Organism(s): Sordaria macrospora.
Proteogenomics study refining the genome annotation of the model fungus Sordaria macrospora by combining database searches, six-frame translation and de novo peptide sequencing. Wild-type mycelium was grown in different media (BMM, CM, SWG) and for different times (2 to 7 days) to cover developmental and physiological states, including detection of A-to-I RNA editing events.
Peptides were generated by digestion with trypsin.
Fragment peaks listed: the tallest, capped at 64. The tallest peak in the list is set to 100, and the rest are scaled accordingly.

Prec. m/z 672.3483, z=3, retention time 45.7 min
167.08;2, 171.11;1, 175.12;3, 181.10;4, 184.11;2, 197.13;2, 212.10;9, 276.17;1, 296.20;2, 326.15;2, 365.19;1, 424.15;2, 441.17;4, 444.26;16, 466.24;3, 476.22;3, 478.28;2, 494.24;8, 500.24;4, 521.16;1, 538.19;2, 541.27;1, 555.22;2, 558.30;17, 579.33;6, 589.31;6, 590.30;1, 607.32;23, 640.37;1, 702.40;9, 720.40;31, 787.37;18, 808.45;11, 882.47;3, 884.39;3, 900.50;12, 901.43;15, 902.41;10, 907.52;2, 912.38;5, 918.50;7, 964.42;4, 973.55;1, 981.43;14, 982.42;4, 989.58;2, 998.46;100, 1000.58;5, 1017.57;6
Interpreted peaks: y(1) +R (175.12), y(2) +T (276.17), y(4) +PA (444.26), y(5) +N (558.30), y(7) +ND (787.37), y(9) +PN (998.46), b(4) (494.24), b(5) +I (607.32), b(6) +L (720.40), b(8) +PT (918.50), b(9) +V (1017.57), y(5)-NH3 (541.27), y(8)-NH3 (884.39), y(9)-NH3 (981.43), b(4)-H2O (476.22), b(5)-H2O (589.31), b(6)-H2O (702.40), b(8)-H2O (900.50), a(4) (466.24), a(5) (579.33), a(9) (989.58), internal PN-CO (184.11), internal VP (197.13), internal PN (212.10), internal PNN (326.15), internal LNH (365.19), internal PNND (441.17), internal LNHI (478.28), internal PNNDN (555.22)
Assignment: ELNHILPTVPNNDNPATR, 0.99
Modified residues: none
Share of listed intensity explained: 80%
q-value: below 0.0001
Protein: PH domain-containing protein (SMACR_06313, A0A8S9A2Y7)
Position in protein: 289-306
Organism: Sordaria macrospora
Residues the ladder does not order: E1-H4, P7-T8, P10-N11, N12-D13, P15-A16